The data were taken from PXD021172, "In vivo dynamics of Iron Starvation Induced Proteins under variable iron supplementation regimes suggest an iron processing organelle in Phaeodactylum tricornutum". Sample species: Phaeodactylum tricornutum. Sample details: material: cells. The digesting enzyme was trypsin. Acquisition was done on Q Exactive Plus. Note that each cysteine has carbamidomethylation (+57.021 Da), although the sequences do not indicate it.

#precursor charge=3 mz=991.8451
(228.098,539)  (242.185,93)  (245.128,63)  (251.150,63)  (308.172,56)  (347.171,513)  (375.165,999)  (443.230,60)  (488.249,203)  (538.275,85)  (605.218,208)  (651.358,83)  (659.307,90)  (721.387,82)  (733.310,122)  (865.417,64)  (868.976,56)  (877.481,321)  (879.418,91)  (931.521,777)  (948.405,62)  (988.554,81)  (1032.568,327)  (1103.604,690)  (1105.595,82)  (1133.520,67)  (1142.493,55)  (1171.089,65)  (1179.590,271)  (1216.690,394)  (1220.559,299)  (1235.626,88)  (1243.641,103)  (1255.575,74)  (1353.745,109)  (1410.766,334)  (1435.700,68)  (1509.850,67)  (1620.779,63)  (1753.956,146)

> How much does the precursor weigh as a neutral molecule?
Mass (neutral) 2972.513 Da, computed as (m/z − 1.00728) × 3.

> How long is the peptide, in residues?
Residues: 27.

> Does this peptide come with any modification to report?
Yes. To report: acetylation on the N-terminus.

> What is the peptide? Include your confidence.
[Acetyl]-ANFIKPYNDDPFVGHLATPITSSAVTR (0.99)

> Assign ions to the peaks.
* 721.387 = y(7)
* 931.521 = y(9)
* 1032.568 = y(10)
* 1103.604 = y(11)
* 1216.690 = y(12)
* 1353.745 = y(13)
* 1410.766 = y(14)
* 1509.850 = y(15)
* 1753.956 = y(17)
* 877.481 = y(17)++
* 1179.590 = y(22)++
* 1243.641 = y(23)++
* 228.098 = b(2)
* 375.165 = b(3)
* 488.249 = b(4)
* 1220.559 = b(10)
* 659.307 = b(11)++
* 1620.779 = b(14)
* 879.418 = b(15)++
* 868.976 = y(17)-NH3++
* 1171.089 = y(22)-NH3++
* 347.171 = a(3)
* 242.185 = internal IK
* 245.128 = internal PF
* 251.150 = internal HL
* 308.172 = internal GHL
* 538.275 = internal PFVGH
* 605.218 = internal PYNDD
* 651.358 = internal PFVGHL